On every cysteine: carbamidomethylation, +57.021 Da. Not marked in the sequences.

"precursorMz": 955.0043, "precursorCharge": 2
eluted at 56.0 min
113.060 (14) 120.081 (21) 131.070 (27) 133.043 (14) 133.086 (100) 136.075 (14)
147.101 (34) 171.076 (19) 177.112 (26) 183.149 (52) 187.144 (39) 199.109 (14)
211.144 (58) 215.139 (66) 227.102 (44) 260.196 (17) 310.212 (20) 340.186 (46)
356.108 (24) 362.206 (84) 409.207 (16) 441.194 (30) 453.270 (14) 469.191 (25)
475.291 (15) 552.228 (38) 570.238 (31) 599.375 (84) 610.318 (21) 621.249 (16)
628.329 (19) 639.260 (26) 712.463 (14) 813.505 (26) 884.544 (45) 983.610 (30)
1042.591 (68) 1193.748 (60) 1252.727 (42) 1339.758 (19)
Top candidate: [Gln->pyro-Glu]-QEDLTSPLPGWIIESLK
Conf.: fairly confident, 90%
PTMs: cyclisation to pyroglutamate on the N-terminus
Precursor mass error: +3.1 ppm
Share of listed intensity explained: 23%
Bonds covered: 6 of 16
Species: Arabidopsis thaliana
Neutral mass: 1907.994 Da
Order taken from the database: Q1-D3, P7-L8, P9-S15, L16-K17
Assignments: y2 = 260.196; b3 = 356.108; a4 = 441.194; b4 = 469.191; b5-H2O = 552.228; b5 = 570.238; b6-H2O = 639.260; y9 = 1042.591; y11 = 1252.727; y12 = 1339.758
Likely also present: TIFLPTGASLTPEICAPLVATLPLEIK/3 at m/z 955.87, with b2 = 215.139; b3 = 362.206; b4 = 475.291; y5 = 599.375; y6 = 712.463; y7 = 813.505; y8 = 884.544; y9 = 983.610; y11 = 1193.748

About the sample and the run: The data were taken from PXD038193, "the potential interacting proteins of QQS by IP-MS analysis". The origin of the sample is Arabidopsis thaliana. The sample: material: anthers; time: flower stage 12-15; genotype: wild type; extract: anti-FLAG immunoprecipitation. Protease for the digest: trypsin. How were the spectra acquired? On LTQ, using HCD.